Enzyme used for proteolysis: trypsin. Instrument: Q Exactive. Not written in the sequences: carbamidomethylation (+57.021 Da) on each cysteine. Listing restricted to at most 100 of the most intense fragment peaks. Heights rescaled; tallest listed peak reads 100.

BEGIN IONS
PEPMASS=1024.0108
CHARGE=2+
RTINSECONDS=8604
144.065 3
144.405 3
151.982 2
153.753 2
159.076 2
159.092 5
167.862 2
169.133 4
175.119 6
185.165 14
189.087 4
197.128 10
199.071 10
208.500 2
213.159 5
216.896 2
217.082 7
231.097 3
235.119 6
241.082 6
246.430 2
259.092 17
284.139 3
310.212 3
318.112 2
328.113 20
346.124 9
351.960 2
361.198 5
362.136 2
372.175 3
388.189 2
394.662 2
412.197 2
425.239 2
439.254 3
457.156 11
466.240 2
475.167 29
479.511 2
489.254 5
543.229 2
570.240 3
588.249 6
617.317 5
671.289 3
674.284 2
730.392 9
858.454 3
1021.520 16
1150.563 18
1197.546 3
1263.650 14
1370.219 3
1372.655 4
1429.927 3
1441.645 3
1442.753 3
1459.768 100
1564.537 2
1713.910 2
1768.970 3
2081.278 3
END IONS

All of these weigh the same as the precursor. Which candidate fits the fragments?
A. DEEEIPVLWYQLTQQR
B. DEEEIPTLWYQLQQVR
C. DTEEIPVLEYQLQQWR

C - DTEEIPVLEYQLQQWR. Number of matched b and y ions: 1 for A, 1 for B and 14 for C.

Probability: 99%
Fragment ions: {"175.119": "y1", "361.198": "y2", "489.254": "y3", "617.317": "y4", "730.392": "y5", "858.454": "y6", "1021.520": "y7", "1150.563": "y8", "1263.650": "y9", "1459.768": "y11", "217.082": "b2", "346.124": "b3", "475.167": "b4", "588.249": "b5", "1442.753": "y11-NH3", "199.071": "b2-H2O", "328.113": "b3-H2O", "457.156": "b4-H2O", "570.240": "b5-H2O", "189.087": "a2", "169.133": "internal PV-CO", "185.165": "internal VL-CO", "197.128": "internal PV", "213.159": "internal VL", "231.097": "internal TE", "241.082": "internal EE-H2O", "259.092": "internal EE", "310.212": "internal IPV", "372.175": "internal EEI", "439.254": "internal EIPV", "159.092": "imm W"}